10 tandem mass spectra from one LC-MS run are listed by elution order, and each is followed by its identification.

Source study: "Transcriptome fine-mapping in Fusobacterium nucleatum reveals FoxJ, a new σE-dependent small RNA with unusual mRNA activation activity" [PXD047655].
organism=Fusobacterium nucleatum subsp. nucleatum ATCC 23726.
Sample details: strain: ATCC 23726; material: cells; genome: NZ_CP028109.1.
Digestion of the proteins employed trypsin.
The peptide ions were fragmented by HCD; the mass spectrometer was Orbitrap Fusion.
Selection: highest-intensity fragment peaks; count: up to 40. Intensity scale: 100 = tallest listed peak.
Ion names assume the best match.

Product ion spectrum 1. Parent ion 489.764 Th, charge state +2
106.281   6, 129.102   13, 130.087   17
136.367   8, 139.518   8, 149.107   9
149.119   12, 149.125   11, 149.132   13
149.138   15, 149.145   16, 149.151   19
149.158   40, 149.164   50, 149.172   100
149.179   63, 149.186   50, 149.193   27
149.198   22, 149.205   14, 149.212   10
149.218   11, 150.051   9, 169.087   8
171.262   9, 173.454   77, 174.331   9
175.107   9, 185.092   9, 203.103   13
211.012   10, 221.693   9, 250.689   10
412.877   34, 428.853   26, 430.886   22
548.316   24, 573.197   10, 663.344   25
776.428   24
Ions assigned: a2 = 175.107 | b2-H2O = 185.092 | b2 = 203.103 | y5 = 548.316 | y6 = 663.344 | y7 = 776.428
Hits:
1. TTIDGSTKR	90%
Elemental formula: C39H71N13O16 | Protein: Transcriptional repressor NrdR (nrdR, Q8R605)

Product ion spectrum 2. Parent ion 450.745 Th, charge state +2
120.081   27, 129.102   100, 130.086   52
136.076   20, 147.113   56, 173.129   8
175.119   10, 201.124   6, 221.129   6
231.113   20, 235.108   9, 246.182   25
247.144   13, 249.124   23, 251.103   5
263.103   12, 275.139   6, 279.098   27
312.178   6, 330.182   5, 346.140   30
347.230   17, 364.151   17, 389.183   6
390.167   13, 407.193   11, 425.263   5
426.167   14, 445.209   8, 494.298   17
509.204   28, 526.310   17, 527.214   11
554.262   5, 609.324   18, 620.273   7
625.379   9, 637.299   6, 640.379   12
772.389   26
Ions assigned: F immonium = 120.081 | y1-H2O = 129.102 | y1-NH3 = 130.086 | Y immonium = 136.076 | y1 = 147.113 | internal-TV-CO = 173.129 | internal-TV = 201.124 | internal-FT-CO = 221.129 | internal-FT-H2O = 231.113 | internal-DF-CO = 235.108 | y2 = 246.182 | internal-FT = 249.124 | internal-YD-CO = 251.103 | internal-DF = 263.103 | b2-NH3 = 275.139 | internal-YD = 279.098 | internal-DFT-H2O = 346.140 | y3 = 347.230 | internal-DFT = 364.151 | b3-H2O = 389.183 | b3-NH3 = 390.167 | b3 = 407.193 | internal-YDF = 426.167 | y4 = 494.298 | internal-YDFT = 527.214 | b4 = 554.262 | y5 = 609.324 | b5-H2O = 637.299 | y6 = 772.389
Hits:
1. KYDFTVK	99%
Elemental formula: C43H65N9O12 | Protein: Putative glycolate oxidase, subunit GlcD (glcD, D5REL4)

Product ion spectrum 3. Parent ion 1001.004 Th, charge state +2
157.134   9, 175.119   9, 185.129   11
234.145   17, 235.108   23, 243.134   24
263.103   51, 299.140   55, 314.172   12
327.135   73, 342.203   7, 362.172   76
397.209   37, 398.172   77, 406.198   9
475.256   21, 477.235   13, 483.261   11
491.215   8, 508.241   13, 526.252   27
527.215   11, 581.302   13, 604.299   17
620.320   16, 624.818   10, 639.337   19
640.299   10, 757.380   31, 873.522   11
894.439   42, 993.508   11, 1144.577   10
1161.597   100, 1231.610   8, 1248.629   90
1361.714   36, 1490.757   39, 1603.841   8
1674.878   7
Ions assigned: internal-AI-CO = 157.134 | y1 = 175.119 | internal-AI = 185.129 | internal-YA = 235.108 | internal-IE = 243.134 | a2 = 299.140 | internal-AIE = 314.172 | b2 = 327.135 | b3 = 398.172 | internal-YAIE = 477.235 | y11^2 = 581.302 | y6 = 620.320 | y12^2 = 624.818 | b5 = 640.299 | y7 = 757.380 | y8 = 894.439 | y9 = 993.508 | y11-NH3 = 1144.577 | y11 = 1161.597 | y12-NH3 = 1231.610 | y12 = 1248.629 | y13 = 1361.714 | y14 = 1490.757 | y15 = 1603.841 | y16 = 1674.878
Hits:
1. YYAIEISPAVHHTMGGVR	99%
Elemental formula: C90H137N25O25S | Protein: Urocanate reductase (HMPREF0397_1462, D5RE27)

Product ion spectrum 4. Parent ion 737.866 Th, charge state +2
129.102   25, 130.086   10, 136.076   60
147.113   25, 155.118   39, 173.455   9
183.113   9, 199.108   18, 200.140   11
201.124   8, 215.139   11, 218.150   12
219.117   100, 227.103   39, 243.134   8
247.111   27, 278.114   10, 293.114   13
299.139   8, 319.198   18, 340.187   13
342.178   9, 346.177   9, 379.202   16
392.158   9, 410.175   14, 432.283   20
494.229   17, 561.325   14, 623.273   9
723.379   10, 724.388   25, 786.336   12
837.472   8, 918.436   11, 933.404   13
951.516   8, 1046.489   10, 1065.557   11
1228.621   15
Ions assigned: y1-H2O = 129.102 | y1-NH3 = 130.086 | Y immonium = 136.076 | y1 = 147.113 | b2-CH4SO = 183.113 | y2-H2O = 200.140 | y2-NH3 = 201.124 | internal-LT = 215.139 | y2 = 218.150 | a2 = 219.117 | internal-EL = 243.134 | b2 = 247.111 | internal-YN = 278.114 | internal-YE = 293.114 | y3 = 319.198 | internal-NNL = 342.178 | b3-CH4SO = 346.177 | internal-YNN = 392.158 | b3 = 410.175 | y4 = 432.283 | y5 = 561.325 | y6 = 724.388 | y7 = 837.472 | y8 = 951.516 | y9 = 1065.557 | y10 = 1228.621
Hits:
1. M(ox)VYNNLYELTAK	99%
Elemental formula: C66H103N15O21S | Protein: Glutamyl-tRNA(Gln) amidotransferase subunit A (gatA, Q8R679)

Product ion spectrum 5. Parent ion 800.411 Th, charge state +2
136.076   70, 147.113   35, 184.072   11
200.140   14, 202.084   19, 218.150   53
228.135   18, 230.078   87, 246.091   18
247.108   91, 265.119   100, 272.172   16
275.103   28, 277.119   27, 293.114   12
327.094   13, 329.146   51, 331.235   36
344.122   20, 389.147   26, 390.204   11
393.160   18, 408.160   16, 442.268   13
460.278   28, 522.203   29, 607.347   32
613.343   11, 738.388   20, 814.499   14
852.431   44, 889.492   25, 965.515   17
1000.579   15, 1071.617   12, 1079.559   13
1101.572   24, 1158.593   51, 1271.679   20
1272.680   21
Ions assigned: Y immonium = 136.076 | a2 = 202.084 | b2 = 230.078 | y2 = 272.172 | b3 = 329.146 | y5 = 613.343 | y7 = 889.492 | y9 = 1101.572 | y10 = 1158.593 | y11 = 1271.679 | y11 M+1 = 1272.680
Hits:
1. NDVLGPDYLNLNPR	99%
Elemental formula: C70H110N20O23 | Protein: DUF4367 domain-containing protein (HMPREF0397_0605, D5RBM0)

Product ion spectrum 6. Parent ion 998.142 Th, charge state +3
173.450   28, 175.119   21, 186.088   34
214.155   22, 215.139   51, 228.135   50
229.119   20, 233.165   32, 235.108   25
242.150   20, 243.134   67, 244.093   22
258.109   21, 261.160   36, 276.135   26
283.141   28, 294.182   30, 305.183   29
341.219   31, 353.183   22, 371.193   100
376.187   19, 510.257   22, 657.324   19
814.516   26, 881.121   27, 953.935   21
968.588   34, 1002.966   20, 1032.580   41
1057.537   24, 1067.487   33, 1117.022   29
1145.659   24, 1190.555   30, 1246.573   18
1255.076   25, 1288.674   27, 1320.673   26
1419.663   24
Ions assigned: a2 = 215.139 | b2 = 243.134 | internal-GEG = 244.093 | y3 = 305.183 | b3-H2O = 353.183 | b3 = 371.193 | internal-EFV = 376.187 | y19^2 = 1002.966 | y20^2 = 1067.487 | b19^2 = 1117.022 | y22^2 = 1190.555 | y23-NH3^2 = 1246.573 | y23^2 = 1255.076 | y14 = 1419.663
Hits:
1. IEQIEFVEVEELDSTERGEGGFGHTGK	90%
Elemental formula: C129H198N34O48 | Protein: Deoxyuridine 5'-triphosphate nucleotidohydrolase (dut, D5RAC8)

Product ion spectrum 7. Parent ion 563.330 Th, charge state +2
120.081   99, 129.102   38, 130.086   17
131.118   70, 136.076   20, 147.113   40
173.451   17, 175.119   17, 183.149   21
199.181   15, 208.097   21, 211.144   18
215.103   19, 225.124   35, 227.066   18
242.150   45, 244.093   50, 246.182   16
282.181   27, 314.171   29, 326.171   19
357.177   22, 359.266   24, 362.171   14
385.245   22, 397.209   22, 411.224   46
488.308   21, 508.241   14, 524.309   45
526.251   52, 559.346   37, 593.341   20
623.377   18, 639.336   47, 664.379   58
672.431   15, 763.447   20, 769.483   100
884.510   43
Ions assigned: y1-H2O = 129.102 | y1-NH3 = 130.086 | y1 = 147.113 | b2-NH3 = 225.124 | b2 = 242.150 | y2 = 246.182 | internal-PLA = 282.181 | internal-LAE = 314.171 | internal-DPL = 326.171 | b3 = 357.177 | y3 = 359.266 | y7^2 = 385.245 | internal-DPLA = 397.209 | internal-PLAE = 411.224 | y4 = 488.308 | internal-PLAEL = 524.309 | y5 = 559.346 | internal-PLAELV = 623.377 | y6 = 672.431 | y7 = 769.483 | y8 = 884.510
Hits:
1. IQDPLAELVK	99%
Elemental formula: C51H88N12O16 | Protein: Tex-like protein N-terminal domain protein (HMPREF0397_1448, D5RE13)

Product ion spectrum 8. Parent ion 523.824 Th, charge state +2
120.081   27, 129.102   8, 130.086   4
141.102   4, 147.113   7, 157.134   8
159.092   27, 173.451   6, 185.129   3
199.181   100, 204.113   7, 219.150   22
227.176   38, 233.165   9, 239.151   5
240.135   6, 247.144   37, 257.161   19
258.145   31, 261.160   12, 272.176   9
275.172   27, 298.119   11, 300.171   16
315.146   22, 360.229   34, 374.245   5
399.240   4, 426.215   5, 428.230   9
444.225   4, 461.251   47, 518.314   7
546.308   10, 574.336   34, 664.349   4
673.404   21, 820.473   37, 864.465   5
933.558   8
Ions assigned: F immonium = 120.081 | y1-H2O = 129.102 | y1-NH3 = 130.086 | y1 = 147.113 | W immonium = 159.092 | a2 = 199.181 | internal-FV-CO = 219.150 | b2 = 227.176 | internal-LF-CO = 233.165 | internal-FV = 247.144 | y2-H2O = 257.161 | y2-NH3 = 258.145 | internal-LF = 261.160 | internal-LW-CO = 272.176 | y2 = 275.172 | internal-LW = 300.171 | internal-WQ = 315.146 | internal-LFV = 360.229 | b3 = 374.245 | internal-VLW = 399.240 | internal-LWQ = 428.230 | y3-NH3 = 444.225 | y3 = 461.251 | internal-FVLW = 546.308 | y4 = 574.336 | y5 = 673.404 | y6 = 820.473 | y7 = 933.558
Hits:
1. ILFVLWQK	99%
Elemental formula: C54H83N11O10 | Protein: Transcriptional regulator, MarR family (HMPREF0397_1266, D5RDI1)

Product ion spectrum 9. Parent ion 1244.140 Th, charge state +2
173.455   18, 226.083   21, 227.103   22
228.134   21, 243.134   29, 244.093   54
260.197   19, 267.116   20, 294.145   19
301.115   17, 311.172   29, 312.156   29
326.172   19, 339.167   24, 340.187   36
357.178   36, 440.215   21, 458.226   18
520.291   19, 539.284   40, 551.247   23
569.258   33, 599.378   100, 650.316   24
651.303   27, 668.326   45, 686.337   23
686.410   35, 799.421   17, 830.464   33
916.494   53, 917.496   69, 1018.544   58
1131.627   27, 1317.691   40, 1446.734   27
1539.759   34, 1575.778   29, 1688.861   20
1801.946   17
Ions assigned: b2-H2O = 226.083 | internal-PE = 227.103 | internal-NI = 228.134 | internal-IE = 243.134 | b2 = 244.093 | y2 = 260.197 | b3-H2O = 339.167 | internal-PEL = 340.187 | b3 = 357.178 | internal-NIET = 458.226 | b5-H2O = 569.258 | y5 = 599.378 | b6-H2O = 668.326 | b6 = 686.337 | y6 = 686.410 | b7 = 799.421 | y8 = 830.464 | y9 = 917.496 | y10 = 1018.544 | y11 = 1131.627 | y13 = 1317.691 | y14 = 1446.734 | y15 = 1575.778 | y16 = 1688.861 | y17 = 1801.946
Hits:
1. ENIETVLLEEGEITSGSSPELLK	95%
Elemental formula: C107H179N25O42 | Protein: Alpha-2-macroglobulin family protein (HMPREF0397_0223, D5RAI8)

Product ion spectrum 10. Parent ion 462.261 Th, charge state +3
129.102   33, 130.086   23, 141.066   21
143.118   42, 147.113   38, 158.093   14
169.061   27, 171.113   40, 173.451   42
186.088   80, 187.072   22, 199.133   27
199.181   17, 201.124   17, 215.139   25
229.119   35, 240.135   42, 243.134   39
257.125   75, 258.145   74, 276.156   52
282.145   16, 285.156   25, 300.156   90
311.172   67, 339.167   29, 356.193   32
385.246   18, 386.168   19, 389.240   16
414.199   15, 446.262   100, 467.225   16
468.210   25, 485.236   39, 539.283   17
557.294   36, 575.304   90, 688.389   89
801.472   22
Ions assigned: y1-H2O = 129.102 | y1-NH3 = 130.086 | internal-AV-CO = 143.118 | y1 = 147.113 | a2 = 158.093 | b2-NH3 = 169.061 | internal-AV = 171.113 | b2 = 186.088 | internal-EG = 187.072 | internal-VE-CO = 201.124 | internal-LE-CO = 215.139 | internal-VE = 229.119 | internal-LE = 243.134 | b3 = 257.125 | y2-H2O = 258.145 | y2 = 276.156 | internal-AVE-H2O = 282.145 | internal-NAV = 285.156 | internal-AVE = 300.156 | b4-NH3 = 339.167 | b4 = 356.193 | y3 = 389.240 | internal-NAVE = 414.199 | y4 = 446.262 | b5-H2O = 467.225 | b5-NH3 = 468.210 | b5 = 485.236 | y5-H2O = 557.294 | y5 = 575.304 | y6 = 688.389 | y7 = 801.472
Hits:
1. ANAVEVLLEGLEK	99%
Elemental formula: C61H105N15O21 | Protein: Glutamine--fructose-6-phosphate aminotransferase [isomerizing] (glmS, Q8RG65)